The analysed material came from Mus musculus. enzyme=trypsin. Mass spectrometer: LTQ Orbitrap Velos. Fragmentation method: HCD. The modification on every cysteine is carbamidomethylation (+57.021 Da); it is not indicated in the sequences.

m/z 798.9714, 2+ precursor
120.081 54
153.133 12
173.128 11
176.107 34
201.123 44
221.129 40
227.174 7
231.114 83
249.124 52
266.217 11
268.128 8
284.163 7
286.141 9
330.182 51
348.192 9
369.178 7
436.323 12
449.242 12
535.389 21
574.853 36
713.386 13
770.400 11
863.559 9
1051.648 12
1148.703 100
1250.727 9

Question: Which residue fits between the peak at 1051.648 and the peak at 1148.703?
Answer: The observed gap, 97.055, agrees with the residue mass of proline (P), 97.053.

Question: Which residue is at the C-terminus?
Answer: Lysine, written K.

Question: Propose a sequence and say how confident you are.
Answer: FTVTPSTTQVVGILK[Label:13C(6)] 0.99

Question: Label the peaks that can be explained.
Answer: 153.133 y1; 266.217 y2; 436.323 y4; 535.389 y5; 863.559 y8; 1051.648 y10; 1148.703 y11; 574.853 y11^2; 249.124 b2; 348.192 b3; 449.242 b4; 231.114 b2-H2O; 330.182 b3-H2O; 221.129 a2; 173.128 int TV-CO; 201.123 int TV; 227.174 int IL; 268.128 int TPS-H2O; 286.141 int TPS; 120.081 imm. F

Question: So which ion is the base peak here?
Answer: m/z 1148.703 is y11: the last 11 residues (PSTTQVVGILK), charge 1+.